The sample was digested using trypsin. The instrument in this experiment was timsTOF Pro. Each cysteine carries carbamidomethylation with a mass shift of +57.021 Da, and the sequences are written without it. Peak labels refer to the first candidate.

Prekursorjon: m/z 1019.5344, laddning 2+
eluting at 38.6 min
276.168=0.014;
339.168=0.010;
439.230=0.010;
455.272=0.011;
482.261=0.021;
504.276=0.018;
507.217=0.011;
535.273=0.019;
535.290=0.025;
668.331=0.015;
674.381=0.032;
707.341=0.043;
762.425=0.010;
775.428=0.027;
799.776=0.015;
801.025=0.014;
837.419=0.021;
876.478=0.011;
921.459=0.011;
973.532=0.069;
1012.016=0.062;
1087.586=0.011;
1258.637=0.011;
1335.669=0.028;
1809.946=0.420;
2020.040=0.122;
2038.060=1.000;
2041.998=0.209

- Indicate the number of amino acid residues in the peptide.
  Number of residues: 20.

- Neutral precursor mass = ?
  2037.054 Da, i.e. (m/z − 1.00728) × 2.

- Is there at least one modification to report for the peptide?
  The answer is no.

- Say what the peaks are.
  276.168 (y2), 439.230 (int PGVAN), 482.261 (b5), 504.276 (y4), 535.290 (b6-H2O), 674.381 (y6), 762.425 (b8-H2O), 775.428 (y7), 876.478 (y8), 973.532 (y9), 1087.586 (y10), 1258.637 (y12), 1809.946 (y18), 2038.060 (prec)

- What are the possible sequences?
  EVPGVANLGNNPTTGLVETR
Probability: 0.99
Other possibilities: none found